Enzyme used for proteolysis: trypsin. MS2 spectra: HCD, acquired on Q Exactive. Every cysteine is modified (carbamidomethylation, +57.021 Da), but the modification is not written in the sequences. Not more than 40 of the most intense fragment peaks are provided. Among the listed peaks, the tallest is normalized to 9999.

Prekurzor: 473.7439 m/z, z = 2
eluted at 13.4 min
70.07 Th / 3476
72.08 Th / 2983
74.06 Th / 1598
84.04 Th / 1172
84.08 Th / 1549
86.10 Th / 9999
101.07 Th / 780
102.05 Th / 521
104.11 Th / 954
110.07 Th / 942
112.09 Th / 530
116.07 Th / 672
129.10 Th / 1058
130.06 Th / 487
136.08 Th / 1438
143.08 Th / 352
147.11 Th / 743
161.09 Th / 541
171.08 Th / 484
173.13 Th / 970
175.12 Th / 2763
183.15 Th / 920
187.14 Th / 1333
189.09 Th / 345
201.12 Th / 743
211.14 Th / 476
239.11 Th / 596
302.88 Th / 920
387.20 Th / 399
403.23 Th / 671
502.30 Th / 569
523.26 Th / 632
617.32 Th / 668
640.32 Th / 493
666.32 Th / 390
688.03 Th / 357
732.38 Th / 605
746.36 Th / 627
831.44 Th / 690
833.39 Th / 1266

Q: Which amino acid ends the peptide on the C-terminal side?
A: R (arginine).

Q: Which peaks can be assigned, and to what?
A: {"175.12": "y1 +R", "403.23": "y3 +ID", "502.30": "y4 +V", "617.32": "y5 +N[+0.9840]", "746.36": "y6 +E", "833.39": "y7 +S", "201.12": "b2 +LS", "640.32": "b6-NH3", "173.13": "a2", "72.08": "imm V", "84.04": "imm E-H2O", "86.10": "imm L/I", "102.05": "imm E", "112.09": "imm R-NH3"}

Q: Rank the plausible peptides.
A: {"LSEN[+0.9840]VIDR": 0.99}